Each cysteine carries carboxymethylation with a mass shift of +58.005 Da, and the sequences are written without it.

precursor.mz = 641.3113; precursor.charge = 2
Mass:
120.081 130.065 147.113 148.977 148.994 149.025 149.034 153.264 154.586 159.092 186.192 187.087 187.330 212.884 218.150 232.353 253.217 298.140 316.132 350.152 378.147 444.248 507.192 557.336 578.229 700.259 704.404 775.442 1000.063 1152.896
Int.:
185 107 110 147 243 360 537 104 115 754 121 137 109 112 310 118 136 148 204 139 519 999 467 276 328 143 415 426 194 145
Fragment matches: 120.081 Imm-F; 147.113 y1; 159.092 Imm-W; 218.150 y2; 298.140 PEA internal; 316.132 WE internal; 350.152 a2; 378.147 b2; 444.248 y4; 507.192 b3; 557.336 y5; 578.229 b4; 704.404 y6; 775.442 y7
Proposed sequence: (+27.99)-YWEAFLPEAK
Probability correct: 90%
Modifications: formylation on the N-terminus
Chemical formula: C63H84N12O17
Calculated mass: 1280.6077 Da
Observed mass: 1280.608 Da

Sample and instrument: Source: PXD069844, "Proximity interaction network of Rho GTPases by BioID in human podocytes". The origin of the sample is Homo sapiens. Recorded for this sample: material: immortalized podocytes, streptavidin pulldown; treatment: BioID bait Cdc42; genotype: wild type. Proteolysis was carried out with trypsin. Acquired on Orbitrap Fusion.